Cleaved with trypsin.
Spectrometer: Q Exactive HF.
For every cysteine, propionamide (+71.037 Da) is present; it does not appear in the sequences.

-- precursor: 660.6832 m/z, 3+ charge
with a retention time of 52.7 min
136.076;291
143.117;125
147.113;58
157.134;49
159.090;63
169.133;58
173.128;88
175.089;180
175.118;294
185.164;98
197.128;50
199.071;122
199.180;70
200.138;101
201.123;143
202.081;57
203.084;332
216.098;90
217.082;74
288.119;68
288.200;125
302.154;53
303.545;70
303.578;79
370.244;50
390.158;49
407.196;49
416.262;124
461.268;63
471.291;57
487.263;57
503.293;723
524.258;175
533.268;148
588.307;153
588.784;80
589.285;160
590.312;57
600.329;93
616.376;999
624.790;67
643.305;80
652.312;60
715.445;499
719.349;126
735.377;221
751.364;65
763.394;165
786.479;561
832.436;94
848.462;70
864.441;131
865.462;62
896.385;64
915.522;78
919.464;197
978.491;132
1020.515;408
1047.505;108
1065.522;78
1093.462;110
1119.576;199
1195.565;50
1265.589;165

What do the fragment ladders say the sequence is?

Given a precursor m/z of 660.6832 and a charge of 3+, the neutral mass equals 1979.028 Da.

y series, C-terminal end first, starting from the mass of water plus a proton (19.018):
y1 175.118: +156.100 = R
y2 288.200: +113.082 = L/I
y3 416.262: +128.062 = Q
y4 503.293: +87.031 = S
y5 616.376: +113.083 = L/I
y6 715.445: +99.069 = V
y7 786.479: +71.034 = A
y8 915.522: +129.043 = E
Delta mass, final y ion to intact peptide (MH+): 1064.51 = a gap, left open

b series, read from the N-terminus, starting from a proton (1.007):
b 370.244: +369.237 = a gap, left open
b 471.291: +101.047 = T
b 600.329: +129.038 = E
b 763.394: +163.065 = Y
b 864.441: +101.047 = T
b 978.491: +114.050 = N
b 1065.522: +87.031 = S
b 1265.589: +200.067 = maybe A + E; order not shown

The steps fix (369.237 Da)TEYTNSEAVLSQLR, where a mass stands for residues that they leave open. Read L as L or I.

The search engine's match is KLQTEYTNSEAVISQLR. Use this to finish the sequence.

369.237 Da is KLQ, whose residues add up to 369.238.
Calculated mass 1979.032 Da; observed 1979.028 Da.

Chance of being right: 99%
Peaks accounted for: imm(Y) at 136.08, int(IS-CO) at 173.13, y1 at 175.12, int(SE-H2O) at 199.07, int(IS) at 201.12, int(NS) at 202.08, int(TN) at 216.10, int(SE) at 217.08, int(SEA) at 288.12, y2 at 288.20, b3 at 370.24, y3 at 416.26, b4 at 471.29, y4 at 503.29, b9-H2O++ at 524.26, b9++ at 533.27, b10-H2O++ at 588.78, b5 at 600.33, y5 at 616.38, b11-NH3++ at 624.79, y6 at 715.45, b6 at 763.39, y7 at 786.48, b7 at 864.44, y8 at 915.52, b8 at 978.49, b9-H2O at 1047.51, b9 at 1065.52, b11 at 1265.59
Probably mixed in: AMVTSLEESLNK (2+, m/z 661.33): y1 at 147.11, b2 at 203.08, b3 at 302.15, y4 at 461.27, y5 at 590.31, y7 at 832.44, y8 at 919.46, y9 at 1020.52